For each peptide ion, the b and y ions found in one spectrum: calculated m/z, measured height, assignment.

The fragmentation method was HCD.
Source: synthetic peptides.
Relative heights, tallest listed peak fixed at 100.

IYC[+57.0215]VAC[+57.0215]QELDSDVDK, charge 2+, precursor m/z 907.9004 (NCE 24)
147.11	4 y1
262.14	13 y2
277.15	19 b2
361.21	5 y3
437.19	52 b3
476.24	7 y4
536.25	12 b4
563.27	16 y5
604.76	1 y10(2+)
607.29	12 b5
640.28	1 y11(2+)
678.29	20 y6
689.81	2 y12(2+)
767.32	5 b6
769.83	56 y13(2+)
791.38	16 y7
851.36	18 y14(2+)
895.38	4 b7
920.42	21 y8
1024.42	7 b8
1048.48	19 y9
1137.51	4 b9
1208.51	57 y10
1252.53	3 b10
1279.55	100 y11
1339.57	1 b11
1378.62	36 y12
1454.59	2 b12
1538.65	27 y13
1553.66	2 b13
1668.69	1 b14
1701.71	2 y14

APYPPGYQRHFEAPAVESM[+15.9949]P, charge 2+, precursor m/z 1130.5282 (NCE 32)
116.07	17 y1
169.10	40 b2
332.16	18 b3
429.21	25 b4
746.34	23 y7
746.35	23 b7
757.86	39 y13(2+)
757.86	39 b13(2+)
841.91	55 b15(2+)
891.44	36 b16(2+)
916.43	26 y16(2+)
955.96	63 b17(2+)
964.95	100 y17(2+)
999.48	39 b18(2+)
1443.68	30 b12
1514.71	23 y13
1514.72	23 b13

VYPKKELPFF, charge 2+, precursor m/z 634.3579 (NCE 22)
166.09	5 y1
263.14	15 b2
313.15	7 y2
410.21	7 y3
478.28	1 b8(2+)
503.29	100 y8(2+)
523.29	1 y4
551.82	5 b9(2+)
584.82	11 y9(2+)
780.43	2 y6
858.51	6 b7
908.52	1 y7
1005.58	36 y8

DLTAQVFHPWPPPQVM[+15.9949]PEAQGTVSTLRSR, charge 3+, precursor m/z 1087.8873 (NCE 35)
175.12	25 y1
229.12	22 b2
262.15	10 y2
330.17	47 b3
401.20	27 b4
488.78	11 y9(2+)
529.26	41 b5
588.33	17 y11(2+)
628.33	42 b6
701.38	25 y13(2+)
775.40	24 b7
912.46	44 b8
936.98	12 y17(2+)
985.51	20 y18(2+)
1034.04	100 y19(2+)
1127.08	16 y20(2+)
1175.60	95 y21(2+)
1195.59	30 b10
1317.67	14 y23(2+)
1401.74	19 y13